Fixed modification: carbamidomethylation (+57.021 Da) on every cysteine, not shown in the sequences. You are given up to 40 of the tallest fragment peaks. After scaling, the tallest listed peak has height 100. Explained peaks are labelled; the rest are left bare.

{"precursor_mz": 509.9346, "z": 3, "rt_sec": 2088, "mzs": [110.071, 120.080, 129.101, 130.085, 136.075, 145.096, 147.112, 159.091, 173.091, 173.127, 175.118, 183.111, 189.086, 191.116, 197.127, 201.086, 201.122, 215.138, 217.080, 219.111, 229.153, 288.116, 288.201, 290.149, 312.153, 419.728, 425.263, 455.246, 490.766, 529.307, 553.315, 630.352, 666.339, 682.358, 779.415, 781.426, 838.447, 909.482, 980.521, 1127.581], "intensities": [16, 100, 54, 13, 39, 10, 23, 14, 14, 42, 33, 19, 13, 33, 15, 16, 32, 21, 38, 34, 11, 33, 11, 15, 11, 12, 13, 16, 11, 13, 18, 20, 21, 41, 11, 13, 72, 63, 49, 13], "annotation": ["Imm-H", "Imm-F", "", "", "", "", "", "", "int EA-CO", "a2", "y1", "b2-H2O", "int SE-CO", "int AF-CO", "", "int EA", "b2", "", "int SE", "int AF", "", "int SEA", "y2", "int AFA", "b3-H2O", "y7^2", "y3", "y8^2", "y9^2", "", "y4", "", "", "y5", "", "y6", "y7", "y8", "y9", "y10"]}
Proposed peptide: LSEAFAAGVEQHLR (prob. 99%)
Modifications: none; Formula: C67H106N20O21; Monoisotopic mass: 1526.7841 Da; Precursor error: -1.4 ppm; Intensity explained: 75%; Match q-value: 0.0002; Order not shown by the fragments: L1-S2, E3-A4

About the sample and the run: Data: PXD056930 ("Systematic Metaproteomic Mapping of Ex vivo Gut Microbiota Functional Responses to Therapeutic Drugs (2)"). Protease used: trypsin. Spectra were acquired by HCD fragmentation; the instrument was Orbitrap Exploris 480.